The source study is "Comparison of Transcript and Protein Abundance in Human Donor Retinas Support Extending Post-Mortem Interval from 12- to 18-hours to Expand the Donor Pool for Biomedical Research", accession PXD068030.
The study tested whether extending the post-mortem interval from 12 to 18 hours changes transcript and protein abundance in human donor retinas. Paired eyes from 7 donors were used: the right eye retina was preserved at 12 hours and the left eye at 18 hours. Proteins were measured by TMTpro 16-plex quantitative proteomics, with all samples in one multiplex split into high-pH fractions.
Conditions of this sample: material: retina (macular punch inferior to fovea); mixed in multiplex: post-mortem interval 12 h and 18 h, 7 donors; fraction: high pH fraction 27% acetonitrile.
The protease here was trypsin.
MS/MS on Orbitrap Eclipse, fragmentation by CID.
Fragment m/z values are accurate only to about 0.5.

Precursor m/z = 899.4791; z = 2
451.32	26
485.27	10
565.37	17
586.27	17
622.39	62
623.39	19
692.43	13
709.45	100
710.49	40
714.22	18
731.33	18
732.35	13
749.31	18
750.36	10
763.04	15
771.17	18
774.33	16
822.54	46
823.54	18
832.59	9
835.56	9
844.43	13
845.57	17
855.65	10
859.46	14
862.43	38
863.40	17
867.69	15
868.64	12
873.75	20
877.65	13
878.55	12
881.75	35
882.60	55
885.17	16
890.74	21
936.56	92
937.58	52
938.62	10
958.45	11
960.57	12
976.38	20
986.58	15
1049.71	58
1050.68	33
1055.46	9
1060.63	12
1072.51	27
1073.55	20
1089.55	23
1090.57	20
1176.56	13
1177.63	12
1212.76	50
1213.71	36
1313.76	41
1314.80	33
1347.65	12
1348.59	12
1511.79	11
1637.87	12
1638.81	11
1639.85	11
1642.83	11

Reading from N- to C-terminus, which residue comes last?
Lysine, i.e. K.

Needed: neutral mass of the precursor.
A neutral mass of 1796.944 Da follows from (m/z − 1.00728) × 2.

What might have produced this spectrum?
1) C[Carbamidomethyl]PNLTYLNLSGNK[TMTpro] (confidence 0.99)

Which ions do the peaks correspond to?
m/z 451.32: y_1 +K[TMTpro]
m/z 565.37: y_2 +N
m/z 622.39: y_3 +G
m/z 709.45: y_4 +S
m/z 822.54: y_5 +L
m/z 936.56: y_6 +N
m/z 1049.71: y_7 +L
m/z 1212.76: y_8 +Y
m/z 1313.76: y_9 +T
m/z 714.22: y_10^2+ +L
m/z 771.17: y_11^2+ +N
m/z 1637.87: y_12 +P
m/z 485.27: b_4
m/z 586.27: b_5 +T
m/z 749.31: b_6 +Y
m/z 862.43: b_7 +L
m/z 976.38: b_8 +N
m/z 1089.55: b_9 +L
m/z 1176.56: b_10 +S
m/z 1347.65: b_12 +GN
m/z 692.43: y_4-NH3
m/z 731.33: b_6-H2O
m/z 844.43: b_7-H2O
m/z 958.45: b_8-H2O
m/z 1072.51: b_9-NH3
m/z 890.74: parent-H2O^2+
m/z 623.39: y_3 isotope
m/z 710.49: y_4 isotope
m/z 750.36: b_6 isotope
m/z 823.54: y_5 isotope
m/z 863.40: b_7 isotope
m/z 937.58: y_6 isotope
m/z 1050.68: y_7 isotope
m/z 1073.55: b_9-NH3 isotope
m/z 1090.57: b_9 isotope
m/z 1177.63: b_10 isotope
m/z 1213.71: y_8 isotope
m/z 1314.80: y_9 isotope
m/z 1348.59: b_12 isotope
m/z 1638.81: y_12 isotope

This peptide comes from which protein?
Acidic leucine-rich nuclear phosphoprotein 32 family member E (ANP32E, Q9BTT0), residues 87 to 99.

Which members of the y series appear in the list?
y1, y2, y3, y4, y5, y6, y7, y8, y9, y10, y11 and y12.

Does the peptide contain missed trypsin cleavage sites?
None were missed.